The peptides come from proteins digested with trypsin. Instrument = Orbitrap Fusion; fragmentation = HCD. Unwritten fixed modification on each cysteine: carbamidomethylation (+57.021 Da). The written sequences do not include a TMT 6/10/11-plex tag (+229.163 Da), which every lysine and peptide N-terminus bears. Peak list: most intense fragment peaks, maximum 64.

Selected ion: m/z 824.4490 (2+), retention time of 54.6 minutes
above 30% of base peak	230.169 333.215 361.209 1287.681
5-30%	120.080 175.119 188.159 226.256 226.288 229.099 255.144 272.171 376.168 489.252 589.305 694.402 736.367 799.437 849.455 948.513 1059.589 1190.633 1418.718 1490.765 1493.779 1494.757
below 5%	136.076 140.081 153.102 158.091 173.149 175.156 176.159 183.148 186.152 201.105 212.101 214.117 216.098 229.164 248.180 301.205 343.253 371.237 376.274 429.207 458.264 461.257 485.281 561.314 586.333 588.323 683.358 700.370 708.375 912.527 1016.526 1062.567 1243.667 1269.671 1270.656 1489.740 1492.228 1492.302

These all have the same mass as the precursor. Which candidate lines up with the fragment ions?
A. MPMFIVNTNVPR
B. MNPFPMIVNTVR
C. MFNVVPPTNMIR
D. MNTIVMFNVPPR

A (MPMFIVNTNVPR). The b and y ion matches total 18 for A, 3 for B, 3 for C and 4 for D.

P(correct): 0.99
Labelled peaks: {"120.08": "immonium F", "158.09": "y1-NH3", "175.12": "y1", "201.11": "int PM-CO", "214.12": "int VN", "216.10": "int NT", "229.10": "int PM", "230.17": "cleaved tag", "255.14": "y2-NH3", "272.17": "y2", "333.22": "a1", "361.21": "b1", "371.24": "y3", "376.17": "int PMF", "429.21": "int VNTN", "458.26": "b2", "485.28": "y4", "489.25": "int PMFI", "561.31": "a3", "586.33": "y5", "588.32": "int PMFIV", "589.31": "b3", "700.37": "y6", "708.38": "a4", "736.37": "b4", "799.44": "y7", "849.46": "b5", "912.53": "y8", "948.51": "b6", "1059.59": "y9", "1062.57": "b7", "1190.63": "y10", "1269.67": "y11-H2O", "1270.66": "y11-NH3", "1287.68": "y11"}